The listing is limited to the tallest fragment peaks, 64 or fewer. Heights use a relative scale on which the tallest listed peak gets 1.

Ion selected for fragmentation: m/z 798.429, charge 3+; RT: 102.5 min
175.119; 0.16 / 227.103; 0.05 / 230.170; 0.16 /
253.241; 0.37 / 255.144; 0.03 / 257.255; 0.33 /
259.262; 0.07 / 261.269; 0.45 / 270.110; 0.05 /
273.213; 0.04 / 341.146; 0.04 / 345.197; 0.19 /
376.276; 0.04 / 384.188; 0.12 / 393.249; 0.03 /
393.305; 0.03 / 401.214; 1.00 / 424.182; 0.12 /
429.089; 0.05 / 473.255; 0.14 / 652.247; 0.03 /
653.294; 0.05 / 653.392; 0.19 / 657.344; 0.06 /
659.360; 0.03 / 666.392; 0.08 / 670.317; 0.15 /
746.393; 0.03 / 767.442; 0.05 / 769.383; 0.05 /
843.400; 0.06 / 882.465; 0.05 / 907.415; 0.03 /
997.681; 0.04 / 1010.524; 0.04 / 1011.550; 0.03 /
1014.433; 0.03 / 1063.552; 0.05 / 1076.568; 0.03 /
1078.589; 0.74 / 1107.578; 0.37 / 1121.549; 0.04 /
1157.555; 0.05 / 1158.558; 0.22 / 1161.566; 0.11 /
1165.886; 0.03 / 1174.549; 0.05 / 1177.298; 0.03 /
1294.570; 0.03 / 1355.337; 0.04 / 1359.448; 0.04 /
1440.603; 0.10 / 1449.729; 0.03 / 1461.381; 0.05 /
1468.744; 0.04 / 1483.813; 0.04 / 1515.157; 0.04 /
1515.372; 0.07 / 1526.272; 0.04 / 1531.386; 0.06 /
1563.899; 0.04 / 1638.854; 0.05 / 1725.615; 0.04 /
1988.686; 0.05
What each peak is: 175.119 is y1; 401.214 is y3; 670.317 is y6; 769.383 is y7; 882.465 is y8; 1078.589 is y10; 345.197 is b1; 473.255 is b2; 657.344 is b4; 843.400 is b6; 384.188 is y3-NH3; 653.294 is y6-NH3; 227.103 is internal-PE; 270.110 is internal-PGD; 659.360 is internal-ADK(tmt)D; 230.170 is tag ion
Match: (tmt)-DQPSADK(tmt)DPVLVPGDPER
Chance of being right: 99%
Other possibilities: none close
Elemental formula: C98[13C]8H171N25[15N]2O35 | Calculated monoisotopic mass: 2392.2640 Da | Explained intensity: 44% | Cleavages seen: 10 of 17 | Protein's organism: Mytilus galloprovincialis | Neutral mass: 2392.265 Da | Stretches of unproven order: P3-S4, A5-D6, K7-D8, P9-V10, P13-D15, P16-E17

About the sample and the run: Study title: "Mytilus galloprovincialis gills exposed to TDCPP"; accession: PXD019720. The sample was prepared from Mytilus galloprovincialis. Experimental condition: run type: fraction series; material: gills; mixed conditions: control, solvent control (acetone) and TDCPP 10 µg/L at 7 and 28 days; extract: high pH reversed-phase peptide fraction; fraction: fraction 2. The protease used was trypsin. The mass spectrometer was LTQ Orbitrap Elite.